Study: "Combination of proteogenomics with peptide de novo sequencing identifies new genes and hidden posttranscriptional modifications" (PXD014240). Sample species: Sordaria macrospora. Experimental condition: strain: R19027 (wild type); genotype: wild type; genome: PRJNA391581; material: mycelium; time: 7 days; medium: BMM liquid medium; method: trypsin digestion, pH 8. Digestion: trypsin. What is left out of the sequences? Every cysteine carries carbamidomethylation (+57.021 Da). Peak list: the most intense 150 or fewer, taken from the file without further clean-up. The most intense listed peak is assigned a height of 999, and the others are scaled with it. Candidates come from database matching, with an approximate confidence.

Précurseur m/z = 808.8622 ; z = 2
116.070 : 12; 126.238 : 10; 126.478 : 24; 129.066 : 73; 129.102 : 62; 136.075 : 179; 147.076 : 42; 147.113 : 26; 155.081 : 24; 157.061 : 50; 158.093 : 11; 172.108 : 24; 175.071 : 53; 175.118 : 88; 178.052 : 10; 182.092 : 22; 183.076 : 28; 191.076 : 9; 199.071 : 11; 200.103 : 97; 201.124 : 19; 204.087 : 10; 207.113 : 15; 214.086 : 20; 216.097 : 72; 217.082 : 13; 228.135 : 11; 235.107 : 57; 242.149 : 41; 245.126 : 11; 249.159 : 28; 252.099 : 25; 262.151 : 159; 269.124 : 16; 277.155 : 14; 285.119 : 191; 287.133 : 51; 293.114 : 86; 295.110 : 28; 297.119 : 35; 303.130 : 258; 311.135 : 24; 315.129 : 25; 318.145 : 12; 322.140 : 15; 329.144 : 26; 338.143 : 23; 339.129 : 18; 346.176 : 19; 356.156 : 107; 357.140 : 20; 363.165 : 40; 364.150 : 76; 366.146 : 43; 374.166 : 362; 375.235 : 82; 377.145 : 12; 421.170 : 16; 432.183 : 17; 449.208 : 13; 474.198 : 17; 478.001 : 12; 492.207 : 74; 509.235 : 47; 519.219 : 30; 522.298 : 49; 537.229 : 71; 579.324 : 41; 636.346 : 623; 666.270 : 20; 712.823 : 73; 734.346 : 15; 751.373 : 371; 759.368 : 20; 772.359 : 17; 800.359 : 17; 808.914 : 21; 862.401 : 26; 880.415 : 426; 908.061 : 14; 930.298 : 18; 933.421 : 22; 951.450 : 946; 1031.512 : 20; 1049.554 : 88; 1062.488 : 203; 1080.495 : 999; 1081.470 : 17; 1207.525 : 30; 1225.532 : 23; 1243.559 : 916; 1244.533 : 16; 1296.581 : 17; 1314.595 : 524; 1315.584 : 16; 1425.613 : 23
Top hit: SSQAYEAEDGGFISR (99%)
Modifications: none
Precursor error: -1.0 ppm
Bond coverage: 13 of 14
Protein: DUF7587 domain-containing protein (SMACR_09404, A0A8S8ZHV4)
Organism: Sordaria macrospora
Observed mass: 1615.710 Da
Stretches of unproven order: none
Annotation:
m/z 175.118: y1
m/z 262.151: y2
m/z 375.235: y3
m/z 522.298: y4
m/z 579.324: y5
m/z 636.346: y6
m/z 751.373: y7
m/z 880.415: y8
m/z 951.450: y9
m/z 1080.495: y10
m/z 1243.559: y11
m/z 1314.595: y12
m/z 175.071: b2
m/z 303.130: b3
m/z 374.166: b4
m/z 537.229: b5
m/z 666.270: b6
m/z 158.093: y1-NH3
m/z 245.126: y2-NH3
m/z 734.346: y7-NH3
m/z 862.401: y8-H2O
m/z 1062.488: y10-H2O
m/z 1296.581: y12-H2O
m/z 712.823: y13-H2O(2+)
m/z 157.061: b2-H2O
m/z 285.119: b3-H2O
m/z 356.156: b4-H2O
m/z 357.140: b4-NH3
m/z 519.219: b5-H2O
m/z 147.076: a2
m/z 509.235: a5
m/z 172.108: QA-CO internal
m/z 200.103: QA internal
m/z 201.124: IS internal
m/z 207.113: AY-CO internal
m/z 216.097: SQ internal
m/z 235.107: AY internal
m/z 269.124: SQA-H2O internal
m/z 287.133: SQA internal
m/z 293.114: YE internal
m/z 363.165: QAY internal
m/z 364.150: AYE internal
m/z 377.145: DGGF internal
m/z 492.207: QAYE internal
m/z 136.075: immonium Y